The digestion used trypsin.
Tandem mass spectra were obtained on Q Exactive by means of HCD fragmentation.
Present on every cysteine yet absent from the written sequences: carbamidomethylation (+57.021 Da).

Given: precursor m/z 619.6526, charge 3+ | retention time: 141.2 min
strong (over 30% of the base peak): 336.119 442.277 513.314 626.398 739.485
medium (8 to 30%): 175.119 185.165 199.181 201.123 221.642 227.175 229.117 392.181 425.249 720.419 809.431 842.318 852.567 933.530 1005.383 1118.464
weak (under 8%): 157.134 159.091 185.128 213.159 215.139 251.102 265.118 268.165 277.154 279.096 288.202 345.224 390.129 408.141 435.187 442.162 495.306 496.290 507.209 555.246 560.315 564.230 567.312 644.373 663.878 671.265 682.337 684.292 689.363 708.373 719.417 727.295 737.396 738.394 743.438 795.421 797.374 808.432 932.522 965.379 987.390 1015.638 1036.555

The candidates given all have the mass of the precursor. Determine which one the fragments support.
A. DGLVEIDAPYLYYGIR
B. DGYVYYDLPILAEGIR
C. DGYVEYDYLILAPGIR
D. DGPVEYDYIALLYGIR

C - DGYVEYDYLILAPGIR.

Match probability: 0.99
Ion assignments:
ion	m/z
internal LA-CO	157.134
y1	175.119
internal LA	185.128
internal LI-CO	199.181
internal VE-CO	201.123
y4^2+	221.642
internal LI	227.175
internal VE	229.117
internal YD-CO	251.102
internal PGI	268.165
internal YL	277.154
internal YD	279.096
y2	288.202
b3	336.119
y3	345.224
internal EYD-H2O	390.129
internal YVE	392.181
internal EYD	408.141
y4-NH3	425.249
b4	435.187
internal YDY	442.162
y4	442.277
y5-NH3	496.290
internal VEYD	507.209
y5	513.314
internal YVEY	555.246
b5	564.230
y6	626.398
b6	727.295
y7	739.485
b7	842.318
y8	852.567
b8	1005.383
y9	1015.638
b9	1118.464